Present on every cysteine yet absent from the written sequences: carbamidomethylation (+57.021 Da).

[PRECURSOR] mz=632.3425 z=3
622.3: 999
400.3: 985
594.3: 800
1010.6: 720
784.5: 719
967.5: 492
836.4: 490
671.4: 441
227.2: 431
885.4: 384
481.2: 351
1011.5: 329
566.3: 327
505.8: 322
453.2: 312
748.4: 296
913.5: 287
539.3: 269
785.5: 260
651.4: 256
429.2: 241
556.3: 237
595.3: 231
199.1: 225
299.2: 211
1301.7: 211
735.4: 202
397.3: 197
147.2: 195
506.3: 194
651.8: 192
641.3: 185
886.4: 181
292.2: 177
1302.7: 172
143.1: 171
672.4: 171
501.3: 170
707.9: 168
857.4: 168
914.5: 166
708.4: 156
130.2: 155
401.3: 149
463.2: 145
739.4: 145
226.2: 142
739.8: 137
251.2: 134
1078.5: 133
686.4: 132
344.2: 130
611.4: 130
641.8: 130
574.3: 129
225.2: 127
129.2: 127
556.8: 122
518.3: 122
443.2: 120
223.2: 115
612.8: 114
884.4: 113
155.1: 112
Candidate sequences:
  AANSHLPGHPELGLTPGVK (confidence 0.99)
Mods: none | Formula: C84H135N25O25 | Monoisotopic mass: 1894.0061 Da | Error: -0.2 ppm | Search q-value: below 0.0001 | From protein: Transketolase-like (Tery_0721, Q118C1) | Residues: 121-139 | Observed mass: 1894.006 Da
Marked peaks: {"y1-H2O or b3²⁺": 129.2, "b2": 143.1, "y1": 147.2, "y5²⁺": 251.2, "b4": 344.2, "y4": 400.3, "y4 13C": 401.3, "b9²⁺": 443.2, "a5": 453.2, "b5-H2O": 463.2, "b5": 481.2, "y5": 501.3, "y10²⁺": 505.8, "y15³⁺": 518.3, "b11²⁺": 556.3, "y11²⁺": 574.3, "b6": 594.3, "b6 13C": 595.3, "b12²⁺": 612.8, "b13²⁺": 641.3, "y13²⁺": 651.4, "y7": 671.4, "y7 13C": 672.4, "y14²⁺": 707.9, "b15-H2O²⁺": 739.4, "b8 or b15²⁺": 748.4, "y8": 784.5, "y8 13C": 785.5, "b9": 885.4, "b9 13C": 886.4, "y9": 913.5, "y9 13C": 914.5, "y10": 1010.6, "y10 13C": 1011.5, "y13": 1301.7, "y13 13C": 1302.7}

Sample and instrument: Organism of origin: Trichodesmium erythraeum IMS101. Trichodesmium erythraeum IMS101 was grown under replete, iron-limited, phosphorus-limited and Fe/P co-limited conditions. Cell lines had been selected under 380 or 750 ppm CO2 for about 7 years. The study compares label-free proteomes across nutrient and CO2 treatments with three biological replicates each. Recorded for this sample: strain: IMS101. The proteins had been digested by trypsin. Acquisition was done on Orbitrap Fusion. Fragment m/z values are accurate only to about 0.5.